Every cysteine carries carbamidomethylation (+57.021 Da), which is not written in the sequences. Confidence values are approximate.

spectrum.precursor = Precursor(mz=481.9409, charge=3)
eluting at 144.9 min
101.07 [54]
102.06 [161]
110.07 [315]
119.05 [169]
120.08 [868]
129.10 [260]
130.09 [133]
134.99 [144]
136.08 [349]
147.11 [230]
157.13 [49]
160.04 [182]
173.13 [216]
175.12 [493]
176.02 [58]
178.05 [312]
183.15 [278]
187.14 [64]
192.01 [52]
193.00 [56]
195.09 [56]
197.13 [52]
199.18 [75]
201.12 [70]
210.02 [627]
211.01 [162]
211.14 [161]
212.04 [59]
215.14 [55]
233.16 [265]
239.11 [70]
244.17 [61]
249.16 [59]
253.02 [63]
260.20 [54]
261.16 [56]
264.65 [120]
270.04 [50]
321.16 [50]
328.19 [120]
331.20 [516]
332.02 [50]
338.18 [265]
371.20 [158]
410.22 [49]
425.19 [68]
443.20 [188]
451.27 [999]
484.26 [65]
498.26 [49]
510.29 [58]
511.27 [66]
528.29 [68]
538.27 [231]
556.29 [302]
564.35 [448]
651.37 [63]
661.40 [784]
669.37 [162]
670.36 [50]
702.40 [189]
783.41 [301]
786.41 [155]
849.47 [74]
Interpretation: FGHTLINPLLYR
How sure: 0.95
Theoretical neutral mass: 1442.8034 Da | Explained intensity: 59% | Bond coverage: 8 of 11
Fragment annotation: imm H at 110.07, imm F at 120.08, imm Y at 136.08, y1 at 175.12, int. PL-CO at 183.15, int. TL-CO at 187.14, int. GH at 195.09, int. TL-H2O at 197.13, int. PL at 211.14, int. TL at 215.14, int. HT at 239.11, y2-NH3 at 321.16, y5²⁺ at 331.20, y2 at 338.18, b4-H2O at 425.19, b4 at 443.20, y3 at 451.27, a5 at 528.29, b5-H2O at 538.27, b5 at 556.29, y4 at 564.35, y5 at 661.40, b6 at 669.37, b7 at 783.41

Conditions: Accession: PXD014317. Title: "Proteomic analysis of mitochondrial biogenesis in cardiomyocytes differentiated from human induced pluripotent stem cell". Species in the dataset: Homo sapiens and Mus musculus. The proteins underwent trypsin digestion. Recorded on Q Exactive.